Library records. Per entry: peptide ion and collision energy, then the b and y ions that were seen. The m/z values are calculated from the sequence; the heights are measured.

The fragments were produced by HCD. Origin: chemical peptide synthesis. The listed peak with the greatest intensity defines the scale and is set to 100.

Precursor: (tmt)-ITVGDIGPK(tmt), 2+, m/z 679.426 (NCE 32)
[343.254, 73] [b1]
[376.276, 9] [y1]
[444.302, 38] [b2]
[473.328, 37] [y2]
[530.350, 61] [y3]
[543.370, 28] [b3]
[600.392, 10] [b4]
[643.434, 94] [y4]
[715.419, 100] [b5]
[758.461, 8] [y5]
[815.482, 34] [y6]
[828.503, 20] [b6]
[885.524, 16] [b7]
[914.551, 14] [y7]
[1015.599, 38] [y8]

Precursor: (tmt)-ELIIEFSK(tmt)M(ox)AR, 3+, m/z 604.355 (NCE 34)
[175.119, 57] [y1]
[246.156, 21] [y2]
[359.213, 53] [b1]
[472.297, 53] [b2]
[492.779, 36] [y6^2]
[585.381, 100] [b3]
[613.842, 8] [y8^2]
[698.465, 42] [b4]
[709.937, 26] [b8^2]
[726.926, 10] [y10^2]
[783.454, 8] [b9^2]
[818.973, 12] [b10^2]
[827.508, 84] [b5]
[974.576, 4] [b6]

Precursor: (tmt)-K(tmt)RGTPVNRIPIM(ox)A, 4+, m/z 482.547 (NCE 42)
[237.090, 10] [y2]
[248.515, 2] [b2^3]
[294.218, 4] [b1^2]
[301.204, 4] [b4^3]
[333.555, 3] [b5^3]
[366.578, 6] [b6^3]
[372.268, 6] [b2^2]
[400.779, 1] [b3^2]
[404.592, 11] [b7^3]
[456.626, 100] [b8^3]
[494.321, 13] [b9^3]
[499.829, 2] [b5^2]
[526.672, 22] [b10^3]
[549.363, 27] [b6^2]
[564.366, 11] [b11^3]
[606.385, 19] [b7^2]
[684.435, 2] [b8^2]
[789.504, 2] [b10^2]

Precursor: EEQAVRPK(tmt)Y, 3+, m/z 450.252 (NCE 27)
[182.081, 4] [y1]
[259.092, 3] [b2]
[318.700, 2] [y3^2]
[396.750, 44] [y4^2]
[446.284, 49] [y5^2]
[481.803, 100] [y6^2]
[539.339, 2] [y2]
[545.832, 74] [y7^2]
[610.353, 8] [y8^2]
[636.392, 15] [y3]